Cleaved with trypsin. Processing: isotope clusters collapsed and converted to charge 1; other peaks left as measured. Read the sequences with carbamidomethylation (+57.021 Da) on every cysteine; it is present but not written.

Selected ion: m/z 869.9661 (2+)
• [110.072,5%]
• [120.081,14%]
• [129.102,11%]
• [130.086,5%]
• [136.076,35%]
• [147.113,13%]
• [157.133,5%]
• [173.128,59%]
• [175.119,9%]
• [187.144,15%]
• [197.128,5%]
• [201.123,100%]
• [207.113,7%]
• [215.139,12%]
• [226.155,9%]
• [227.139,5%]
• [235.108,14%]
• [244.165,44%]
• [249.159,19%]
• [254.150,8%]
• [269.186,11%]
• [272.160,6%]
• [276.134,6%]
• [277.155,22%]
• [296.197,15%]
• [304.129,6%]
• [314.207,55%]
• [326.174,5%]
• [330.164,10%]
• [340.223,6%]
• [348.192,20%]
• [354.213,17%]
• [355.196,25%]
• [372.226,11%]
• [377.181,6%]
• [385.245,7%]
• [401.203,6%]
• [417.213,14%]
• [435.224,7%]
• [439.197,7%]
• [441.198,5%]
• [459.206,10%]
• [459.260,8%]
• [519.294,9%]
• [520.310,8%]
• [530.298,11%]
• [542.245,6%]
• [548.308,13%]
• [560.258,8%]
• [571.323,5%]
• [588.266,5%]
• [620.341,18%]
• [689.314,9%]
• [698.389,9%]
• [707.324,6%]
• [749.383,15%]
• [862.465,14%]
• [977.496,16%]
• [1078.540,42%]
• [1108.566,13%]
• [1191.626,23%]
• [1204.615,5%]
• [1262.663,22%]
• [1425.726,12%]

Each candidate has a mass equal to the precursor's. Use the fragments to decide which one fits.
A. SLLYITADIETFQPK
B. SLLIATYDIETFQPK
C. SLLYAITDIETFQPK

C
For the b and y ions, the match counts are 12 for A, 11 for B and 15 for C.

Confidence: confident, 99%
Matched peaks: imm(F) at 120.081 | y1-H2O at 129.102 | y1-NH3 at 130.086 | imm(Y) at 136.076 | y1 at 147.113 | a2 at 173.128 | int(IT-CO) at 187.144 | int(IT-H2O) at 197.128 | b2 at 201.123 | int(YA-CO) at 207.113 | int(IT) at 215.139 | y2-H2O at 226.155 | y2-NH3 at 227.139 | int(YA) at 235.108 | y2 at 244.165 | int(LY-CO) at 249.159 | int(FQ) at 276.134 | int(LY) at 277.155 | b3-H2O at 296.197 | b3 at 314.207 | int(ITD) at 330.164 | int(LYA) at 348.192 | y3-H2O at 354.213 | y3-NH3 at 355.196 | y3 at 372.226 | int(TFQ) at 377.181 | int(AITD) at 401.203 | int(TDIE) at 459.206 | b4-H2O at 459.260 | y4 at 519.294 | a5 at 520.310 | b5-H2O at 530.298 | b5 at 548.308 | y5 at 620.341 | y6 at 749.383 | y7 at 862.465 | y8 at 977.496 | y9 at 1078.540 | y10 at 1191.626 | y11 at 1262.663 | y12 at 1425.726